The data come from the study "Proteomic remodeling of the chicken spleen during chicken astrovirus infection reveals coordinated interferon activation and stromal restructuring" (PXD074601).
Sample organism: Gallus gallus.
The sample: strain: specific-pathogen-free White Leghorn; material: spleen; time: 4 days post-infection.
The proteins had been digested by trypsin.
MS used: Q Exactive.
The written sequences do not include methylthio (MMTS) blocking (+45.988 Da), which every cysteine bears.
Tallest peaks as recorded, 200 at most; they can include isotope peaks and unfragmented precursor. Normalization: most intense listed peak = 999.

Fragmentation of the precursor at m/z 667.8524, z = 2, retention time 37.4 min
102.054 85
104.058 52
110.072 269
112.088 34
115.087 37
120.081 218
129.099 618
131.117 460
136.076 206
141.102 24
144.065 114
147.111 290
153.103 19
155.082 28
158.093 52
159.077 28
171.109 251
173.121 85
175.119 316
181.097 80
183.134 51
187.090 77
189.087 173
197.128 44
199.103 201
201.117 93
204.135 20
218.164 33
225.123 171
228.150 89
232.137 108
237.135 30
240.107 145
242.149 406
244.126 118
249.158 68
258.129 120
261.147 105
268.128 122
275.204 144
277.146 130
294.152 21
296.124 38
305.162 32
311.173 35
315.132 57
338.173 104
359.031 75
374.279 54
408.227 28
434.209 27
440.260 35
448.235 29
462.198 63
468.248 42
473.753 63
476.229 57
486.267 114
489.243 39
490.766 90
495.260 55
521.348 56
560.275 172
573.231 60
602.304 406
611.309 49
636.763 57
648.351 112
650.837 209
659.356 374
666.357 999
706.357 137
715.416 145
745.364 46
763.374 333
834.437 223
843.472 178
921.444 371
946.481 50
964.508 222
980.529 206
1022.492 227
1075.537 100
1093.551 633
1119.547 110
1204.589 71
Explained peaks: 102.054 Imm-E, 120.081 Imm-F, 147.111 y1, 225.123 b2-NH3, 242.149 b2, 275.204 y2, 315.132 internal GEQ, 374.279 y3, 462.198 internal GEQF, 473.753 y8-H2O 2+, 521.348 y4, 602.304 y10-H2O 2+, 611.309 y10 2+, 946.481 y8-H2O, 964.508 y8, 1075.537 y9-H2O, 1093.551 y9, 1204.589 y10-NH3
Match: LQEEGEQFVKK 99%
Modifications: none; Elemental formula: C59H95N15O20; Error: +1.8 ppm; Intensity explained: 25%; Bonds covered: 7 of 10; Protein: Sterol carrier protein 2 (SCP2, Q07598); Position in protein: 444-454; Residues whose order the peaks leave open: E4-Q7
Likely interfering peptide: DTPTSAGPNSFNK, 2+, precursor 668.31. Ions: 763.374 y7, 921.444 y9, 1022.492 y10, 1119.547 y11